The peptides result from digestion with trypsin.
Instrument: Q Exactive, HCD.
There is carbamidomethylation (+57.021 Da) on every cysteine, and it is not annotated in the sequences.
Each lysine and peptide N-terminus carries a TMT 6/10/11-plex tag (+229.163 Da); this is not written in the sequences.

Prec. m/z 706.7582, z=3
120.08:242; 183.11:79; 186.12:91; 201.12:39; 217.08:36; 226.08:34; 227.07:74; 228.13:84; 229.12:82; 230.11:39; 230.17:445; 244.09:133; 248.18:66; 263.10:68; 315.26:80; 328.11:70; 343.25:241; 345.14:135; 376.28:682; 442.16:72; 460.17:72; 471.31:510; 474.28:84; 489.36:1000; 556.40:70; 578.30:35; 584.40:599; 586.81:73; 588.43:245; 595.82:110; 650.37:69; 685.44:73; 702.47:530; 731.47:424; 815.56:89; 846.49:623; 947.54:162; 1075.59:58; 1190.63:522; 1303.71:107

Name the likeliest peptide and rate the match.
IQLFDTQDLINVLK [0.99]

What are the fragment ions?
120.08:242 [immonium F]; 183.11:79 [n/a]; 186.12:91 [n/a]; 201.12:39 [internal DL-CO]; 217.08:36 [internal DT]; 226.08:34 [n/a]; 227.07:74 [n/a]; 228.13:84 [internal IN]; 229.12:82 [internal DL]; 230.11:39 [internal TQ]; 230.17:445 [cleaved tag]; 244.09:133 [internal QD]; 248.18:66 [n/a]; 263.10:68 [internal FD]; 315.26:80 [a1]; 328.11:70 [n/a]; 343.25:241 [b1]; 345.14:135 [internal DTQ]; 376.28:682 [y1]; 442.16:72 [n/a]; 460.17:72 [internal DTQD]; 471.31:510 [b2]; 474.28:84 [n/a]; 489.36:1000 [y2]; 556.40:70 [a3]; 578.30:35 [n/a]; 584.40:599 [b3]; 586.81:73 [n/a]; 588.43:245 [y3]; 595.82:110 [n/a]; 650.37:69 [n/a]; 685.44:73 [y4-NH3]; 702.47:530 [y4]; 731.47:424 [b4]; 815.56:89 [y5]; 846.49:623 [b5]; 947.54:162 [b6]; 1075.59:58 [b7]; 1190.63:522 [b8]; 1303.71:107 [b9]

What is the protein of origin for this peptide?
FAST kinase domain-containing protein 5, mitochondrial (FASTKD5, Q7L8L6), residues 198 to 211.

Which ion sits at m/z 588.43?
You are looking at y3 at m/z 588.43, which corresponds to the last 3 residues (VLK), charge 1+.

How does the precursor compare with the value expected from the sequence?
Calculated m/z: 706.7573; error: +1.2 ppm.